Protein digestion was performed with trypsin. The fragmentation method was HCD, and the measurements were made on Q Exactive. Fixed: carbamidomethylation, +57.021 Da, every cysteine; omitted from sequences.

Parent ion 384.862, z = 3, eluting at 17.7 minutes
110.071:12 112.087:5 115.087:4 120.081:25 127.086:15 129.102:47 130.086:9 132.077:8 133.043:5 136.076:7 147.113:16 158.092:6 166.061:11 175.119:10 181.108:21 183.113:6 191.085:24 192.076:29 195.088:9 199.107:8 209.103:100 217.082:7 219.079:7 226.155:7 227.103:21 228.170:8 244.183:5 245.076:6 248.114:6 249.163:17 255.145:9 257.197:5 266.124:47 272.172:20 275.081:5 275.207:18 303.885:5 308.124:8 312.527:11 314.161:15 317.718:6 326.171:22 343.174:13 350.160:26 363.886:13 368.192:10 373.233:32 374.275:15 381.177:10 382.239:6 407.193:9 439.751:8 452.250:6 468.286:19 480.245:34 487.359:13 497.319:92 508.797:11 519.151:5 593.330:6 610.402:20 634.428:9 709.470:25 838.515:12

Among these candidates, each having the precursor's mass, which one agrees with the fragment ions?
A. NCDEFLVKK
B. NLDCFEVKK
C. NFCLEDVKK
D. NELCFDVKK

A: NCDEFLVKK.

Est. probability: 99%
Assigned peaks:
147.113 y1
275.207 y2
374.275 y3
487.359 y4
244.183 y4^2+
634.428 y5
317.718 y5^2+
382.239 y6^2+
439.751 y7^2+
275.081 b2
519.151 b4
129.102 y1-H2O
130.086 y1-NH3
257.197 y2-H2O
373.233 y6-H2O^2+
120.081 F immonium
133.043 C(cam) immonium